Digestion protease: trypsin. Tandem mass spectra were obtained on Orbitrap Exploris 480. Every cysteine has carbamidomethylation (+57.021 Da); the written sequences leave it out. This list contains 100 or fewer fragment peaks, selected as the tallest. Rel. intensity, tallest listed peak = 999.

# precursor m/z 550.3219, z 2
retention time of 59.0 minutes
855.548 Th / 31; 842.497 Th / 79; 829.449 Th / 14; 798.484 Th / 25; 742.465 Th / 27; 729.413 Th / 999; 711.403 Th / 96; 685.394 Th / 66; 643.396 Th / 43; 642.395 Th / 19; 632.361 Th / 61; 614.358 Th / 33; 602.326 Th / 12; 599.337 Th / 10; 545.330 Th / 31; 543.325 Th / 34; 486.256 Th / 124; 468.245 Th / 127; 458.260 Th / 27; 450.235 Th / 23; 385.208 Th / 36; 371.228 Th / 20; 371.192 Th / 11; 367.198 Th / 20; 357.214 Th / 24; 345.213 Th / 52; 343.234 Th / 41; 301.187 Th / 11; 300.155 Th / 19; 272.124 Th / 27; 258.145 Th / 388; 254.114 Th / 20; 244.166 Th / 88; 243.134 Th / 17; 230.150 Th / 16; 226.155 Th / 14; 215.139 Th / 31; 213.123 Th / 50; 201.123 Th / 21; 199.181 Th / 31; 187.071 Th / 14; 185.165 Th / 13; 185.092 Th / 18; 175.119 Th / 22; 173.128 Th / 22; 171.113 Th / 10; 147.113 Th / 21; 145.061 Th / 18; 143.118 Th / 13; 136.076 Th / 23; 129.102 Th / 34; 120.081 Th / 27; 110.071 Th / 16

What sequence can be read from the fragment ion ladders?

Precursor: m/z 550.3219; charge: 2+; neutral mass: 1098.629 Da.

Starting from water plus a proton (19.018), the y series reads from the C-terminus:
y1 147.113: +128.095 = K
y2 244.166: +97.053 = P
y3 345.213: +101.047 = T
y5 545.330: +200.117 = maybe L/I + S, or T + V; order not shown
y6 632.361: +87.031 = S
y7 729.413: +97.052 = P
y8 842.497: +113.084 = L/I
Subtracting the last y ion from MH+: 257.14 = maybe E + K, or R + T; order not shown

b ladder from the N-terminus, baseline proton = 1.007:
b2 145.061: +144.054 = maybe G + S; order not shown
b3 258.145: +113.084 = L/I
b4 371.228: +113.083 = L/I

The steps fix {144.054}LLPS{200.117}TPK, where a mass stands for residues that they leave open. L stands for leucine or isoleucine, which have the same mass.

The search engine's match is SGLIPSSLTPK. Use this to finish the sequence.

144.054 Da is SG, whose residues add up to 144.053.
200.117 Da is SL, whose residues add up to 200.116.
Total: 1098.628 Da calculated, 1098.629 Da from the precursor.

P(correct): 0.99
Peaks accounted for: {"129.10": "y1-18", "143.12": "internal GL-28", "145.06": "b2", "147.11": "y1", "171.11": "internal GL", "173.13": "internal SL-28", "185.09": "internal PS", "201.12": "internal SL", "215.14": "internal LT", "226.16": "y2-18", "230.15": "a3", "244.17": "y2", "254.11": "internal PSS-18", "258.15": "b3", "272.12": "internal PSS", "343.23": "a4", "345.21": "y3", "371.23": "b4", "385.21": "internal IPSS", "486.26": "internal PSSLT", "545.33": "y5", "632.36": "y6", "711.40": "y7-18", "729.41": "y7", "842.50": "y8"}